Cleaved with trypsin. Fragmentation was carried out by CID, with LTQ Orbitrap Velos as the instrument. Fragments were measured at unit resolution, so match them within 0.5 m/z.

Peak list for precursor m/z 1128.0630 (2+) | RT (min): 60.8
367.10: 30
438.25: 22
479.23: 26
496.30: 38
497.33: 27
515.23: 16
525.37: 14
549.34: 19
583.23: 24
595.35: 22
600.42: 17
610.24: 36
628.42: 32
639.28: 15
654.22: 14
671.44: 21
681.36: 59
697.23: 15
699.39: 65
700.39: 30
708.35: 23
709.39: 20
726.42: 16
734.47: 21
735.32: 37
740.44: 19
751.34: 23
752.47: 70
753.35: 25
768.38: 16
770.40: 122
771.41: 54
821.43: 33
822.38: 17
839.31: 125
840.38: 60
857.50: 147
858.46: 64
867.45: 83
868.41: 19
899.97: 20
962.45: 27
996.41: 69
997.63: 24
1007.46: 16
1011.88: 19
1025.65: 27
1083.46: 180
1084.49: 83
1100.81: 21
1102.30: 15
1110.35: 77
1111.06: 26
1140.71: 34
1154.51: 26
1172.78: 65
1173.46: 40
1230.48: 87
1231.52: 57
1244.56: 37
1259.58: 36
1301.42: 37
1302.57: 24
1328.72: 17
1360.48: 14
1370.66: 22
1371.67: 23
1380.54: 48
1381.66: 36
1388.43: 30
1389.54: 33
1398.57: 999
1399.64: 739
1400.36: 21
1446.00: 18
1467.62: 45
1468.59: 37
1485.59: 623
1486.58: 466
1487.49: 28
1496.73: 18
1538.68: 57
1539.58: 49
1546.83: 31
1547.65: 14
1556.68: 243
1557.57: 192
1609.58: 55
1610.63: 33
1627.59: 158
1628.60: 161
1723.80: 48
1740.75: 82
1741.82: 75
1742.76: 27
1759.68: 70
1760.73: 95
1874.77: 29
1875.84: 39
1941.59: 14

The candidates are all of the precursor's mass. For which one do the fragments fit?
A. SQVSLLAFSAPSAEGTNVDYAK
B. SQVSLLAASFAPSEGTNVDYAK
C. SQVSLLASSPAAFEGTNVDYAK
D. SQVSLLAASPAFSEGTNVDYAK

D, i.e. SQVSLLAASPAFSEGTNVDYAK.

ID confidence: 0.99
Fragment ions: 479.23: y4-17, 496.30: y4, 515.23: b5, 595.35: y5, 610.24: b6-18, 628.42: b6, 671.44: a7, 681.36: b7-18, 699.39: b7, 700.39: b7 iso1, 752.47: b8-18, 770.40: b8, 771.41: b8 iso1, 839.31: b9-18, 857.50: b9, 858.46: b9 iso1, 867.45: y8, 868.41: y8 iso1, 996.41: y9, 1007.46: b11-18, 1025.65: b11, 1083.46: y10, 1154.51: b12-18, 1230.48: y11, 1231.52: y11 iso1, 1259.58: b13, 1370.66: b14-18, 1371.67: b14-17, 1380.54: y13-18, 1398.57: y13, 1399.64: y13 iso1, 1467.62: y14-18, 1485.59: y14, 1486.58: y14 iso1, 1538.68: y15-18, 1546.83: b16, 1547.65: b16 iso1, 1556.68: y15, 1557.57: y15 iso1, 1627.59: y16, 1628.60: y16 iso1, 1723.80: y17-17, 1740.75: y17, 1874.77: b19, 1875.84: b19 iso1